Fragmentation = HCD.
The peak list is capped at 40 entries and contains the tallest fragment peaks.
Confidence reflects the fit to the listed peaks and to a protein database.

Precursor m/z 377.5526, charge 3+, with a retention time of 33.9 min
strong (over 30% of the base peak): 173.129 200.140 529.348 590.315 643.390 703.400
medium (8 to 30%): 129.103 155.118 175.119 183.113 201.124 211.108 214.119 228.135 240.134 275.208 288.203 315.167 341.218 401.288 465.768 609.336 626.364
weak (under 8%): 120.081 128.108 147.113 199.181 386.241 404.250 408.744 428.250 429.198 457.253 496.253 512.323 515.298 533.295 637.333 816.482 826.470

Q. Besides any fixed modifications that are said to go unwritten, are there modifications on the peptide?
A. No, none to report.

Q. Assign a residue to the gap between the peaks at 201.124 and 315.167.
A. Measured gap 114.043 versus residue mass 114.043: a match to asparagine (N).

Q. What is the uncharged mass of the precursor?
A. The expression (m/z − 1.00728) × 3 evaluates to 1129.636 Da.

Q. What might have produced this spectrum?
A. TVNLLGEEKK (confidence 99%)

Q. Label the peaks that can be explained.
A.
147.11 y1 +K
275.21 y2 +K
404.25 y3 +E
533.30 y4 +E
590.32 y5 +G
703.40 y6 +L
816.48 y7 +L
408.74 y7(2+)
465.77 y8(2+) +N
515.30 y9(2+) +V
201.12 b2 +TV
315.17 b3 +N
428.25 b4 +L
129.10 y1-H2O
386.24 y3-H2O
457.25 y8-NH3(2+)
183.11 b2-H2O
173.13 a2
200.14 NL-CO internal
214.12 VN internal
228.14 NL internal
341.22 NLL internal
429.20 LGEE internal